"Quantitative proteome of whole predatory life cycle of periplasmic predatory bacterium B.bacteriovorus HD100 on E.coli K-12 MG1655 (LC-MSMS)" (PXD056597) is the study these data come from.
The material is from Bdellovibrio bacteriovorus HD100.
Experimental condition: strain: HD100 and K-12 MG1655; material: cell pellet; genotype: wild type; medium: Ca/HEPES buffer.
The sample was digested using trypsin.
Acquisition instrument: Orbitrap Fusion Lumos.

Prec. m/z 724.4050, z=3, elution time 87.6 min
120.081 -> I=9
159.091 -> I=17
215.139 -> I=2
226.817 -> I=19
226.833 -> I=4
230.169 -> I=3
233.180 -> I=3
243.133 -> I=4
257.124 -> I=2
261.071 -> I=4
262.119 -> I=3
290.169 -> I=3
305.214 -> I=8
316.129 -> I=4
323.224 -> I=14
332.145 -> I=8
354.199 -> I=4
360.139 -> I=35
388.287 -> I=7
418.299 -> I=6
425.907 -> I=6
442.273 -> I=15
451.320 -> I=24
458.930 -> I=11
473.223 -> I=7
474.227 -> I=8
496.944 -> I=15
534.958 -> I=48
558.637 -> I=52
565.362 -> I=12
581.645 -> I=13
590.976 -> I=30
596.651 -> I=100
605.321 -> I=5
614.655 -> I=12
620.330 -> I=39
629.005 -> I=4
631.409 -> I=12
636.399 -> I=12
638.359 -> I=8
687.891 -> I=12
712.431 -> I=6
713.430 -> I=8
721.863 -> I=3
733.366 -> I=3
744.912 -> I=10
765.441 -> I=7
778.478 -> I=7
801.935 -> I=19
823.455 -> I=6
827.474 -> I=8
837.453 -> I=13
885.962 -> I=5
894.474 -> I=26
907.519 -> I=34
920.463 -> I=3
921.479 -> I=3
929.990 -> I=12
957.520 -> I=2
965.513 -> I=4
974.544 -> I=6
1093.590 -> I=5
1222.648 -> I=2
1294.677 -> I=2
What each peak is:
451.320,y1
636.399,y3
765.441,y4
418.299,b1
631.409,b3
778.478,b4
907.519,b5
1093.590,b6
1222.648,b7
120.081,immonium F
159.091,immonium W
305.214,tag ion
Proposed peptides:
1. [+304.2071]-LVNFEWEAIENAK[+304.2071] 0.98
Chemical formula: C88[13C]14H157N19[15N]4O28
Theoretical neutral mass: 2170.1920 Da
Bond coverage: 9 of 12
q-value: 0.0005
From protein: Fibronectin type-III domain-containing protein (Bd1117, Q6MNW3)
Protein positions: 27-39
Order taken from the database: V2-N3, A8-I9, N11-A12